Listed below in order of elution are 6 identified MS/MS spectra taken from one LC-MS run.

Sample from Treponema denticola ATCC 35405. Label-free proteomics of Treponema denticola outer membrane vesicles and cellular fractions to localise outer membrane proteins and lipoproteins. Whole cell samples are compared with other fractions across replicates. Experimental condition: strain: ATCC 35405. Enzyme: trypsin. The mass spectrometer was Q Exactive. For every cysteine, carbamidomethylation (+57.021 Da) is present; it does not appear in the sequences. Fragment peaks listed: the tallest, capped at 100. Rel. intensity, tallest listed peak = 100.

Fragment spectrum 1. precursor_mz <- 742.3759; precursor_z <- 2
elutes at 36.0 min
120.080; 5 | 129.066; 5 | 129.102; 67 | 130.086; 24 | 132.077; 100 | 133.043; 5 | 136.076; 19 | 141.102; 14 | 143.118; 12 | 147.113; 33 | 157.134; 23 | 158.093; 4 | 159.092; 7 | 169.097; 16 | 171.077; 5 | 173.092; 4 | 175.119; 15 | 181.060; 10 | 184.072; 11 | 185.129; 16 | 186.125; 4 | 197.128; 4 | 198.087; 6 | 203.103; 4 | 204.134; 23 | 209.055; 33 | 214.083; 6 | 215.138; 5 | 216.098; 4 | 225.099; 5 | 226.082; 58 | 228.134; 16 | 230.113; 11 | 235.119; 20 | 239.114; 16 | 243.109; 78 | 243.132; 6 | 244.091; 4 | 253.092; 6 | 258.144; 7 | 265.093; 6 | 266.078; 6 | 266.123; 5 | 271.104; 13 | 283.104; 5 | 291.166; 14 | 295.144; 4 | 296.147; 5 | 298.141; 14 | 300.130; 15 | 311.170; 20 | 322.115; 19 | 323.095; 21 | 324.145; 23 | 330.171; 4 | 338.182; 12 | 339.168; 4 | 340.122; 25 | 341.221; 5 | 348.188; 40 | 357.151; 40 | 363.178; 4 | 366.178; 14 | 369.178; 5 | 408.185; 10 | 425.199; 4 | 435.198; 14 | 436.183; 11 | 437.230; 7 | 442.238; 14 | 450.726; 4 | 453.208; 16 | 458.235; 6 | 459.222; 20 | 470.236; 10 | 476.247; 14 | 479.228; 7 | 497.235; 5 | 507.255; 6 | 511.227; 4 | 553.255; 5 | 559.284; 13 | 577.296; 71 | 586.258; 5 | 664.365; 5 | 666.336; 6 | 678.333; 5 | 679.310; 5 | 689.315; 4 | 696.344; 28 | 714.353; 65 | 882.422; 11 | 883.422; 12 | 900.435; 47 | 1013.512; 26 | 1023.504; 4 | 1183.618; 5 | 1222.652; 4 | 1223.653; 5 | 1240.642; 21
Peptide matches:
#1 NQGGIIWHTQGSGK picked at isotope +1, high, 99%
Matched intensity: 59%
Peaks accounted for:
ion	m/z
y(1)-H2O	129.10
y(1)-NH3	130.09
y(1)	147.11
Imm-W	159.09
y(2)-H2O	186.13
y(2)	204.13
b(2)-H2O	225.10
b(2)-NH3	226.08
internal-GGI	228.13
internal-TQ	230.11
internal-HT	239.11
b(2)	243.11
b(3)-NH3	283.10
y(3)	291.17
b(3)	300.13
internal-WH	324.15
b(4)-NH3	340.12
internal-GGII	341.22
y(4)	348.19
b(4)	357.15
internal-IWH	437.23
a(5)	442.24
b(5)-NH3	453.21
y(5)-H2O	458.24
y(5)-NH3	459.22
b(5)	470.24
y(5)	476.25
internal-WHTQ	553.26
y(6)-H2O	559.28
y(6)	577.30
y(7)-H2O	696.34
y(7)	714.35
y(8)-H2O	882.42
y(8)-H2O isotope	883.42
y(8)	900.44
y(9)	1013.51
y(11)	1183.62
y(12)	1240.64

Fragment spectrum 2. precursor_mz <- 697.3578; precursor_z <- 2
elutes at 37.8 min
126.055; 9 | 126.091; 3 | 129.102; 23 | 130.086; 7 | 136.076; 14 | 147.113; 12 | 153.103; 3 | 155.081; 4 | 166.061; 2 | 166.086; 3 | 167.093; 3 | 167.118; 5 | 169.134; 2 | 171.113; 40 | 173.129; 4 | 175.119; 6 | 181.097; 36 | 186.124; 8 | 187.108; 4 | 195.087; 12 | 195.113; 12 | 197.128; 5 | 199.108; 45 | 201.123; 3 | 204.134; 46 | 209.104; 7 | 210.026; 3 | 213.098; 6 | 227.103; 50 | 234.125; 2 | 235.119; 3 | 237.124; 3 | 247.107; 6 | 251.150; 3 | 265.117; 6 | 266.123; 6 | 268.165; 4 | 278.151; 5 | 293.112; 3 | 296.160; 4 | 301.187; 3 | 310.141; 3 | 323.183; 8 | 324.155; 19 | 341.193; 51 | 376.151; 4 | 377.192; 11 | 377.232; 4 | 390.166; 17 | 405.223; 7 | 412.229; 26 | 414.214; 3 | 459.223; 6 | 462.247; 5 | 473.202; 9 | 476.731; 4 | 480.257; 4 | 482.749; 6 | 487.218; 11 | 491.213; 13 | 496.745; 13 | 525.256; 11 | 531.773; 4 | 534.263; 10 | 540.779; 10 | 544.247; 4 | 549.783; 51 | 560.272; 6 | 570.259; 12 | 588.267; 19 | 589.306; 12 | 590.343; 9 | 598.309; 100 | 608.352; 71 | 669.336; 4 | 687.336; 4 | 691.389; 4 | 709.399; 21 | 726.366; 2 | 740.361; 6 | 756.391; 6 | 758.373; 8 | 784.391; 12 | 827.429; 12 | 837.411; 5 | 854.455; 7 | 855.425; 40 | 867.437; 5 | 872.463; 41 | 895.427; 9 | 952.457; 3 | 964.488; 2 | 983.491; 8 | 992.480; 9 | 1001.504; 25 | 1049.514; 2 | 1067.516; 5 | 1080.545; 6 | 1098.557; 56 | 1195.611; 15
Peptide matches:
#1 PTPPEYTPVAHGK, high, 99%
Matched intensity: 76%
Peaks accounted for:
ion	m/z
y(1)-H2O	129.10
y(1)-NH3	130.09
Imm-Y	136.08
y(1)	147.11
internal-HG-CO	167.09
internal-PP-CO	167.12
internal-PV-CO	169.13
a(2)	171.11
b(2)-H2O	181.10
y(2)-H2O	186.12
y(2)-NH3	187.11
internal-HG	195.09
internal-PP	195.11
internal-PV	197.13
b(2)	199.11
y(2)	204.13
internal-AH	209.10
internal-PE	227.10
internal-YT-CO	237.12
internal-YT-H2O	247.11
internal-YT	265.12
internal-AHG	266.12
a(3)	268.17
b(3)-H2O	278.15
internal-EY	293.11
b(3)	296.16
y(3)-H2O	323.18
internal-PPE	324.16
y(3)	341.19
internal-PEY	390.17
internal-PVAH	405.22
y(4)	412.23
internal-PVAHG	462.25
internal-PPEY	487.22
internal-PEYT	491.21
y(10)-H2O 2+	540.78
y(10) 2+	549.78
internal-PPEYT	588.27
y(11)-H2O 2+	589.31
y(11) 2+	598.31
y(6)	608.35
internal-PEYTPV	687.34
y(7)-H2O	691.39
y(7)	709.40
y(8)-H2O	854.46
y(8)	872.46
y(9)-H2O	983.49
y(9)	1001.50
y(10)-H2O	1080.55
y(10)	1098.56
y(11)	1195.61

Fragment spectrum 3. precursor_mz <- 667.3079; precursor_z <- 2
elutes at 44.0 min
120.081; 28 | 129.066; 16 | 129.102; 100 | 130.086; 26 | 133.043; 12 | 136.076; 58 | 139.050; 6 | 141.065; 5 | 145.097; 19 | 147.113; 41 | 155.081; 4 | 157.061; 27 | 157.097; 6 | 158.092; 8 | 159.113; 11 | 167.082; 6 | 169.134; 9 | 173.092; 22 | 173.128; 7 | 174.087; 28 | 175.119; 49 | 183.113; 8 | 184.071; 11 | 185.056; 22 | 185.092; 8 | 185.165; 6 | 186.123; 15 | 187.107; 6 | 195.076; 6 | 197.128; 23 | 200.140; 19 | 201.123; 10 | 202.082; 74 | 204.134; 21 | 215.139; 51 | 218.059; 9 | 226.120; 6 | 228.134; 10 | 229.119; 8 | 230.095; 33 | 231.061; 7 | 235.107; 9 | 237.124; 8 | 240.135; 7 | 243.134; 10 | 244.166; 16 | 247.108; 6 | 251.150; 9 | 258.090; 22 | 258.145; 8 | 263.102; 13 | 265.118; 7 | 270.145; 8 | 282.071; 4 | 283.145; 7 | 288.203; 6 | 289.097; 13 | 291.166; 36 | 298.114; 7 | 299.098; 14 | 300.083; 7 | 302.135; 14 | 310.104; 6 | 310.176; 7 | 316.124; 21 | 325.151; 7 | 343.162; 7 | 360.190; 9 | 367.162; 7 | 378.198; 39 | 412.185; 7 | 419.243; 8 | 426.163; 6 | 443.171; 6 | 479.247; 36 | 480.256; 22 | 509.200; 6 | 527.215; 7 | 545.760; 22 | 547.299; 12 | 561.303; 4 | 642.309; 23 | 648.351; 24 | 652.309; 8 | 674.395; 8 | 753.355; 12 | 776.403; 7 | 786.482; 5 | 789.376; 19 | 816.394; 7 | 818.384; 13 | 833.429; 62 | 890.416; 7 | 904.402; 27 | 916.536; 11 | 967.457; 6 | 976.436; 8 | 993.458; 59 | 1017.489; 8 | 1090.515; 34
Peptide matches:
#1 NSNIDFYTSSGK picked at isotope +1, high, 99%
Matched intensity: 42%
Peaks accounted for:
ion	m/z
Imm-F	120.08
y(1)-H2O	129.10
y(1)-NH3	130.09
Imm-Y	136.08
y(1)	147.11
a(2)	174.09
b(2)-H2O	184.07
b(2)-NH3	185.06
y(2)-H2O	186.12
y(2)-NH3	187.11
b(2)	202.08
y(2)	204.13
y(3)	291.17
b(3)-H2O	298.11
b(3)-NH3	299.10
b(3)	316.12
internal-NID	343.16
y(4)-H2O	360.19
y(4)	378.20
b(4)-NH3	412.19
internal-DFY	426.16
y(5)	479.25
b(5)-NH3	527.22
y(6)	642.31
y(7)	789.38
y(8)	904.40
y(9)	1017.49

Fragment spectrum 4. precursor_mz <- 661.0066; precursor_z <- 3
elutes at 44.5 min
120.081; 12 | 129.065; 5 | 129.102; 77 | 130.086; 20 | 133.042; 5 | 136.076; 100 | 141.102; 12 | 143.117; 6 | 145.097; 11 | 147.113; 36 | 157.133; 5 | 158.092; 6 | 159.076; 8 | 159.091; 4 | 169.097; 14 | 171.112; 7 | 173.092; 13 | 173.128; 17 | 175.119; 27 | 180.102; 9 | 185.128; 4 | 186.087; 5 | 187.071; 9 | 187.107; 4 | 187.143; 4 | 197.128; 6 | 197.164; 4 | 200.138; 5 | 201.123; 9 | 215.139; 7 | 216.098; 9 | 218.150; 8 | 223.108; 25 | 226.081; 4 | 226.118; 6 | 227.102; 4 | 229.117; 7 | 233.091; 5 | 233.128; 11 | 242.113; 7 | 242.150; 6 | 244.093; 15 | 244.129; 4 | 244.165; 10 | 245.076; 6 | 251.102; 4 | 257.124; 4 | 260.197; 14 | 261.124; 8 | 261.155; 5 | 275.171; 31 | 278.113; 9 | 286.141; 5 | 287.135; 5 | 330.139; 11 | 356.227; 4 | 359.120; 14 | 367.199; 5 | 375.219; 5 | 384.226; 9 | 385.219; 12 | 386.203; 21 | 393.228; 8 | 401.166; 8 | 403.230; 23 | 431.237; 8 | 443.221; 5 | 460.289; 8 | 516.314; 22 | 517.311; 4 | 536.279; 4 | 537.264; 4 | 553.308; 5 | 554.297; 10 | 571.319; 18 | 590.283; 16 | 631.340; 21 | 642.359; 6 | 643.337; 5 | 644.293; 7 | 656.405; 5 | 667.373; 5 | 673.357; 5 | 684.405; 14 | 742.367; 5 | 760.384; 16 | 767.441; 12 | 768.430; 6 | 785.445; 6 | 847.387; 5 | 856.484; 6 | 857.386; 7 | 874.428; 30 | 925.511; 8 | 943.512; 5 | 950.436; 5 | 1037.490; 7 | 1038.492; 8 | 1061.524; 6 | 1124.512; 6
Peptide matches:
#1 KINSQLTASYNEDIQGAK picked at isotope +1, high, 99%
Matched intensity: 70%
Peaks accounted for:
ion	m/z
internal-GA	129.07
y(1)-H2O	129.10
y(1)-NH3	130.09
Imm-Y	136.08
internal-TA-CO	145.10
y(1)	147.11
internal-QG-CO	158.09
internal-AS	159.08
internal-TA	173.09
internal-QG	186.09
internal-LT-CO	187.14
internal-LT-H2O	197.13
y(2)-H2O	200.14
y(2)-NH3	201.12
internal-LT	215.14
internal-SQ	216.10
y(2)	218.15
internal-SY-CO	223.11
internal-NE-H2O	226.08
internal-DI	229.12
internal-SY-H2O	233.09
internal-QL	242.15
internal-NE	244.09
internal-ED	245.08
internal-SY	251.10
internal-QGA	257.12
y(3)	275.17
internal-YN	278.11
internal-NSQ	330.14
b(3)	356.23
internal-NED	359.12
b(7)-H2O 2+	384.23
y(4)-H2O	385.22
y(4)-NH3	386.20
b(7) 2+	393.23
y(4)	403.23
internal-INSQ	443.22
y(5)	516.31
b(5)-H2O	553.31
b(5)-NH3	554.30
b(5)	571.32
y(6)	631.34
a(6)	656.41
b(6)-NH3	667.37
b(6)	684.41
y(7)-H2O	742.37
y(7)	760.38
b(7)-H2O	767.44
b(7)-NH3	768.43
b(7)	785.45
b(8)	856.48
y(8)	874.43
b(9)-H2O	925.51
b(9)	943.51
y(9)	1037.49
y(9) isotope	1038.49
y(10)	1124.51

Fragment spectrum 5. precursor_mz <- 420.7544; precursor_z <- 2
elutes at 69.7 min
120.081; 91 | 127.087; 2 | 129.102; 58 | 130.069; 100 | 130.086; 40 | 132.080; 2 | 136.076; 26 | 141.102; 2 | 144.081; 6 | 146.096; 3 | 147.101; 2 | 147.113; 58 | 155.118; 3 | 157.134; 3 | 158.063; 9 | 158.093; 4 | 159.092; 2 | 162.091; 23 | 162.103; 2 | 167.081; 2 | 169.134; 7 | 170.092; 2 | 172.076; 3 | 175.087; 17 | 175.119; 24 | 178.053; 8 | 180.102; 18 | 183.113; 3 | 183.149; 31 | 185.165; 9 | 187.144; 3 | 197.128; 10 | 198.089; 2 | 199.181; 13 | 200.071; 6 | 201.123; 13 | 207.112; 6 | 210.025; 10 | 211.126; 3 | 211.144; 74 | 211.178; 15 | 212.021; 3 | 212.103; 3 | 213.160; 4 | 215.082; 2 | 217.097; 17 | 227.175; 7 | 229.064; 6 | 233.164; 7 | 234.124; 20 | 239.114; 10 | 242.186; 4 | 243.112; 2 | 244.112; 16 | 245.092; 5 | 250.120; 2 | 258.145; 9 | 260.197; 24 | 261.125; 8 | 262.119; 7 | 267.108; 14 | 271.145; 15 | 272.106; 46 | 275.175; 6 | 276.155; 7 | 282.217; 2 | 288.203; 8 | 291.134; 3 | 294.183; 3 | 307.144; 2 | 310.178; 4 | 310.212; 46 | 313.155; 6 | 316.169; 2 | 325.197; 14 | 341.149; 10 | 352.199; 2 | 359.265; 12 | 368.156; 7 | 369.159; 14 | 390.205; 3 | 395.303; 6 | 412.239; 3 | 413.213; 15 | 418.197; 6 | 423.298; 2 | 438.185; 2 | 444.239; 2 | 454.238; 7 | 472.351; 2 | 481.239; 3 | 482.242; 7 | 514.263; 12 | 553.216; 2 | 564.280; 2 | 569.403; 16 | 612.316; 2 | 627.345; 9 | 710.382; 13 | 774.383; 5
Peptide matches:
#1 (+26)-MNPLVIK, fairly high, 85%
Matched intensity: 38%
Peaks accounted for:
ion	m/z
y(1)-H2O	129.10
a(1)	130.07
y(1)-NH3	130.09
y(1)	147.11
b(1)	158.06
y(2)-H2O	242.19
a(2)	244.11
y(2)	260.20
b(2)	272.11
internal-PLV	310.21
y(3)	359.27
b(3)	369.16
precursor-NH3 2+	412.24
internal-PLVI	423.30
y(4)	472.35
b(4)	482.24
b(5)-NH3	564.28
y(5)	569.40

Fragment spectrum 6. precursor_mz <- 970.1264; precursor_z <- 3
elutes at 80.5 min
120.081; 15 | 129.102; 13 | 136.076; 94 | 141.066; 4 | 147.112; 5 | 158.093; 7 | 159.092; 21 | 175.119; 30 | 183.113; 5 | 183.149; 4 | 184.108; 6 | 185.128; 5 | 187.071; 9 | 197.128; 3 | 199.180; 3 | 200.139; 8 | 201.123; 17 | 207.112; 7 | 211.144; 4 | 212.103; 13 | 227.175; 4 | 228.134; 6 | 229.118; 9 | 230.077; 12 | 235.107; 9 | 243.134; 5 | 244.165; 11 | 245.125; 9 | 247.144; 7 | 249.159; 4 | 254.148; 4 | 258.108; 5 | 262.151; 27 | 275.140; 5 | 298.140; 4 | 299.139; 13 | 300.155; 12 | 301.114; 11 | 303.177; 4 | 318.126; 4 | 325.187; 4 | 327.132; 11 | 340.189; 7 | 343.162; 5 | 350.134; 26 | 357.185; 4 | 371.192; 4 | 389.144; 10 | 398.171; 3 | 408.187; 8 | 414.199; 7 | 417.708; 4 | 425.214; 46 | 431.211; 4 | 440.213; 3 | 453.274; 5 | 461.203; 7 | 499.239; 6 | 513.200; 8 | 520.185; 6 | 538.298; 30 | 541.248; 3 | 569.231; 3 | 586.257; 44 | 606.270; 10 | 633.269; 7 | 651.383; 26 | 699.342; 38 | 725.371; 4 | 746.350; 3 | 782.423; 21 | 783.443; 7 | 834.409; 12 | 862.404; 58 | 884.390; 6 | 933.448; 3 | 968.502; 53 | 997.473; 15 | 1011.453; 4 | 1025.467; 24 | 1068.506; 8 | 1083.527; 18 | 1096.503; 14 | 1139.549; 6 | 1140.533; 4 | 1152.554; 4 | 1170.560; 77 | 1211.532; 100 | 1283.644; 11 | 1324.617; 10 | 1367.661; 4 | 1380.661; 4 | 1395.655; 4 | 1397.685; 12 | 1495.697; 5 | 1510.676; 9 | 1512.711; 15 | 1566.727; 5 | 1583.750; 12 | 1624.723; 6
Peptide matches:
#1 AERNDIYYADIADNISDWMLLYSR picked at isotope +1, high, 99%
Matched intensity: 85%
Peaks accounted for:
ion	m/z
Imm-Y	136.08
y(1)-NH3	158.09
Imm-W	159.09
y(1)	175.12
internal-IS-H2O	183.11
internal-IA	185.13
internal-AD	187.07
internal-LL-CO	199.18
internal-NI-CO	200.14
internal-IS	201.12
internal-YA-CO	207.11
internal-LL	227.18
internal-NI	228.13
internal-DI	229.12
internal-ND	230.08
internal-YA	235.11
y(2)-NH3	245.13
y(2)	262.15
internal-YY-CO	299.14
internal-ADI	300.16
internal-ADN	301.11
internal-WM	318.13
internal-YY	327.13
internal-NDI	343.16
internal-YAD	350.13
b(3)	357.19
internal-ADIA	371.19
internal-SDW	389.14
internal-YYA	398.17
y(3)-NH3	408.19
internal-IADN	414.20
y(3)	425.21
internal-WML	431.21
internal-YYAD	513.20
internal-SDWM	520.19
y(4)	538.30
b(5)-NH3	569.23
b(5)	586.26
b(10) 2+	606.27
y(5)	651.38
b(6)	699.34
y(6)	782.42
a(7)	834.41
b(7)	862.40
y(16)-NH3 2+	933.45
y(7)	968.50
a(8)	997.47
b(8)	1025.47
a(9)	1068.51
y(8)	1083.53
b(9)	1096.50
y(9)-H2O	1152.55
y(9)	1170.56
b(10)	1211.53
y(10)	1283.64
b(11)	1324.62
a(12)	1367.66
y(11)-NH3	1380.66
b(12)	1395.66
y(11)	1397.69
y(12)-NH3	1495.70
b(13)	1510.68
y(12)	1512.71
y(13)-NH3	1566.73
y(13)	1583.75
b(14)	1624.72